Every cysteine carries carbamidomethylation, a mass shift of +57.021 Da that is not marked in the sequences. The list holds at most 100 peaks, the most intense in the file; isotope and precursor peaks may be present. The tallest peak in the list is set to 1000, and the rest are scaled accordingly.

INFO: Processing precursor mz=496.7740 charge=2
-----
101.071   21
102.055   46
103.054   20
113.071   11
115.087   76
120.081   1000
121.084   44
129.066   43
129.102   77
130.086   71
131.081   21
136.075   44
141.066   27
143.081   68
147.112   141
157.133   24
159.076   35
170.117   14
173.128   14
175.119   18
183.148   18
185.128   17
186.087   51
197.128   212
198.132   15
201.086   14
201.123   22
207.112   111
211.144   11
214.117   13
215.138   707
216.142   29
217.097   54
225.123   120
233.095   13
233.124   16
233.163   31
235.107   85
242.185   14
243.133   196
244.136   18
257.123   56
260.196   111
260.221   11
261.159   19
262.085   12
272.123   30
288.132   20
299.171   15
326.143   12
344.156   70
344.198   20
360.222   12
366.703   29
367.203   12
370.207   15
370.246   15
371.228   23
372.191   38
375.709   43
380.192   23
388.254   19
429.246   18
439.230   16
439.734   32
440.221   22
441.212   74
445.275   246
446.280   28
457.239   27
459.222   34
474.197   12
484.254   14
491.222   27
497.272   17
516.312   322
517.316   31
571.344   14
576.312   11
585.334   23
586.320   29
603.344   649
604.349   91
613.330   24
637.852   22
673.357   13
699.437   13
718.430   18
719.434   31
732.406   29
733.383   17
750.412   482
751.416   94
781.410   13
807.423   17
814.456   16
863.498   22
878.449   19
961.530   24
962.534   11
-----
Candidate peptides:
* ELFSAGQLK [99%]
Modifications: none
Precursor error: -0.4 ppm
Explained intensity: 81%
Backbone bonds with an ion: 8 of 8
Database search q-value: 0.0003
Protein: Serine protease EDA2 (AXG93_685s1100, A0A176WHN4)
Protein's organism: Marchantia polymorpha
Stretches of unproven order: none
Assignments: 101.071 [imm. Q]; 102.055 [a1]; 120.081 [imm. F]; 121.084 [imm. F iso1]; 129.066 [internal AG]; 129.102 [y1-H2O]; 130.086 [y1-NH3]; 131.081 [internal SA-CO]; 141.066 [internal SA-H2O]; 147.112 [y1]; 159.076 [internal SA]; 186.087 [internal GQ]; 207.112 [internal FS-CO]; 215.138 [a2]; 216.142 [a2 iso1]; 217.097 [internal FS-H2O]; 225.123 [b2-H2O]; 233.163 [internal LF-CO]; 235.107 [internal FS]; 242.185 [y2-H2O]; 243.133 [b2]; 244.136 [b2 iso1]; 257.123 [internal AGQ]; 260.196 [y2]; 261.159 [internal LF]; 299.171 [internal GQL]; 344.156 [internal SAGQ]; 366.703 [y7-H2O(2+)]; 367.203 [y7-H2O(2+) iso1]; 370.207 [internal AGQL]; 370.246 [y3-H2O]; 371.228 [y3-NH3]; 372.191 [b3-H2O]; 375.709 [y7(2+)]; 388.254 [y3]; 445.275 [y4]; 446.280 [y4 iso1]; 459.222 [b4-H2O]; 516.312 [y5]; 517.316 [y5 iso1]; 585.334 [y6-H2O]; 586.320 [y6-NH3]; 603.344 [y6]; 604.349 [y6 iso1]; 732.406 [y7-H2O]; 733.383 [y7-NH3]; 750.412 [y7]; 751.416 [y7 iso1]; 863.498 [y8]

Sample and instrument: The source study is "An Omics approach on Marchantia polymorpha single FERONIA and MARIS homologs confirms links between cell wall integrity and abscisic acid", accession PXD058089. The biological material was derived from Marchantia polymorpha. The sample: run type: fraction series; material: thallus with rhizoids; pooled conditions: Tak-1, Tak-2, Mpfer-1, Mpmri-1; extract: strong cation exchange fractionation; fraction: SCX fraction 5. The digestion used trypsin. Fragmentation: HCD; instrument: Q Exactive Plus.